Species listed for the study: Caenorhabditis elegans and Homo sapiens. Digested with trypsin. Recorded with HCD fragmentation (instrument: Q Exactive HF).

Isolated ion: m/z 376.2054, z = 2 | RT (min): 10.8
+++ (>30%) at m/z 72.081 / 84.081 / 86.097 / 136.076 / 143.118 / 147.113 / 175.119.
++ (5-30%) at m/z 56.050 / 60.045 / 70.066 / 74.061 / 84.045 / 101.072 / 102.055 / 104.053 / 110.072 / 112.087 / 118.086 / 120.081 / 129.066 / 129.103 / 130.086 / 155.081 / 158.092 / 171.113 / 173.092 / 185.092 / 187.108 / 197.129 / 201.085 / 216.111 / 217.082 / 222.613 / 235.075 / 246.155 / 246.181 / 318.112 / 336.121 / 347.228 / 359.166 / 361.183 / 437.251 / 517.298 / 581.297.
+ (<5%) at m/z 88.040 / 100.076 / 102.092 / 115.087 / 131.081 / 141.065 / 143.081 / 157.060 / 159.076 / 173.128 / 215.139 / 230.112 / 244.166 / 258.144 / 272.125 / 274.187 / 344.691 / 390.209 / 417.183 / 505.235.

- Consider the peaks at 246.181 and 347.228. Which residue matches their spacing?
  That is a gap of 101.047, so it matches threonine (T) (residue mass 101.048).

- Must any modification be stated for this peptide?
  Yes, it bears oxidation on M4.

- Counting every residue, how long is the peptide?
  Residues: 7.

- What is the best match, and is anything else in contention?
  - AVSM[Oxidation]TVK (prob. 95%)

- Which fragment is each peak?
  S immonium (60.045), V immonium (72.081), T immonium (74.061), K-NH3 immonium (84.081), M immonium (104.053), y1-H2O (129.103), y1-NH3 (130.086), a2 (143.118), y1 (147.113), b2 (171.113), y2 (246.181), b3 (258.144), int SM[Oxidation]T-H2O (318.112), int SM[Oxidation]T (336.121), y3 (347.228), y5-CH4SO (517.298), y5 (581.297)

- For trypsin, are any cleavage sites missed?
  No, none.

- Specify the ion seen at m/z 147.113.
  The ion y1 accounts for m/z 147.113: the last residue (K), charge 1+.